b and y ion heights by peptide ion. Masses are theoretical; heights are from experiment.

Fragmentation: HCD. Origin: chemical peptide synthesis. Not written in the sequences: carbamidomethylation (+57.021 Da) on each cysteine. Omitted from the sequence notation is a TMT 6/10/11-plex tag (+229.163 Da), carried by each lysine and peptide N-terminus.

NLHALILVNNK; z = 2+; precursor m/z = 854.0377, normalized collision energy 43
344.2131|100 (b1)
457.2972|68 (b2)
594.3561|64 (b3)
665.3932|55 (b4)
778.4773|37 (b5)
376.2757|34 (y1)
604.3616|25 (y3)
490.3187|16 (y2)
703.4300|16 (y4)
891.5613|16 (b6)
816.5141|15 (y5)
929.5981|10 (y6)
666.4035|8 (b10 2+)
1004.6454|7 (b7)
1042.6823|6 (y7)
389.7423|5 (b5 2+)
1113.7194|4 (y8)
446.2843|3 (b6 2+)
1103.7139|2 (b8)

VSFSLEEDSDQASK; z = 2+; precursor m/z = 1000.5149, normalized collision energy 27
662.4034|100 (y4)
329.2386|88 (b1)
864.4624|74 (y6)
463.3078|48 (y2)
1136.5673|47 (b8)
376.2757|40 (y1)
416.2707|37 (b2)
1338.6262|34 (b10)
563.3391|32 (b3)
892.4977|32 (b6)
650.3711|30 (b4)
979.4894|27 (y7)
534.3448|25 (y3)
763.4551|24 (b5)
1108.5320|21 (y8)
1021.5403|18 (b7)
1237.5746|15 (y9)
1437.6907|11 (y11)
777.4304|9 (y5)
1671.7911|9 (y13)
1350.6586|7 (y10)
1466.6848|5 (b11)
1537.7219|5 (b12)
1223.5994|3 (b9)
1584.7590|3 (y12)
836.3992|2 (y13 2+)
1624.7540|2 (b13)

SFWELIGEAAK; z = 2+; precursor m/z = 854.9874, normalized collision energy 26
704.4140|100 (y5)
1005.5607|54 (b6)
892.4766|45 (b5)
779.3926|43 (b4)
518.3500|41 (y3)
817.4981|40 (y6)
376.2757|38 (y1)
930.5822|30 (y7)
464.2707|28 (b2)
447.3128|27 (y2)
317.2022|19 (b1)
650.3500|19 (b3)
1191.6248|19 (b8)
1059.6248|16 (y8)
647.3926|14 (y4)
1245.7041|14 (y9)
1262.6619|11 (b9)
1333.6990|11 (b10)
1062.5822|9 (b7)
1392.7725|8 (y10)
623.3557|2 (y9 2+)

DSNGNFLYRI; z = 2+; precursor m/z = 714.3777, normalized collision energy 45
717.3365|100 (b5)
345.1971|65 (b1)
864.4049|39 (b6)
603.2936|27 (b4)
546.2721|18 (b3)
432.2292|16 (b2)
1083.5582|15 (y9)
451.2664|9 (y3)
977.4890|8 (b7)
288.2030|7 (y2)
564.3504|4 (y4)
711.4188|3 (y5)
132.1019|2 (y1)

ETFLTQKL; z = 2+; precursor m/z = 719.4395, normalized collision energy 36
718.4661|100 (y4)
720.4130|87 (b4)
607.3289|83 (b3)
1079.6663|81 (y7)
359.2128|69 (b1)
653.8922|55 (b7 2+)
821.4606|52 (b5)
978.6185|51 (y6)
460.2605|49 (b2)
831.5501|49 (y5)
489.3598|47 (y2)
949.5192|35 (b6)
617.4184|28 (y3)

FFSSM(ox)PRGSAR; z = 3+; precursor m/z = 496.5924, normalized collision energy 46
377.2386|100 (b1)
175.1190|86 (y1)
390.2096|72 (y4)
524.3070|59 (b2)
611.3391|54 (b3)
698.3711|36 (b4)
322.1854|32 (y6 2+)
246.1561|15 (y2)
333.1881|10 (y3)
657.3291|5 (b10 2+)
845.4065|4 (b5)
273.6590|3 (y5 2+)
1111.5312|3 (y10)
556.2693|2 (y10 2+)
643.3634|2 (y6)

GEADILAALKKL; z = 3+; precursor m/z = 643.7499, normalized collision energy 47
602.2983|100 (b4)
715.3824|32 (b5)
416.2343|21 (b2)
828.4664|21 (b6)
899.5035|16 (b7)
489.3598|14 (y2)
970.5406|13 (b8)
487.2714|10 (b3)
287.1917|9 (b1)
846.6177|6 (y3)
959.7018|4 (y4)
1030.7389|4 (y5)
1083.6248|4 (b9)
1101.7760|4 (y6)
607.9337|3 (y7 2+)
664.4757|3 (y8 2+)
1214.8601|3 (y7)
423.8125|2 (y3 2+)
480.3545|2 (y4 2+)
515.8730|2 (y5 2+)
551.3916|2 (y6 2+)
720.9449|2 (b10 2+)

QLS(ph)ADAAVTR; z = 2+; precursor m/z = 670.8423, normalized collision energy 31
517.3093|100 (y5)
175.1190|56 (y1)
358.2288|54 (b1)
471.3128|16 (b2)
703.3734|16 (y7)
276.1666|10 (y2)
632.3362|8 (y6)
446.2722|7 (y4)
824.3752|6 (b5)
966.4495|5 (b7)
375.2350|4 (y3)
1065.5179|2 (b8)
870.3717|1 (y8)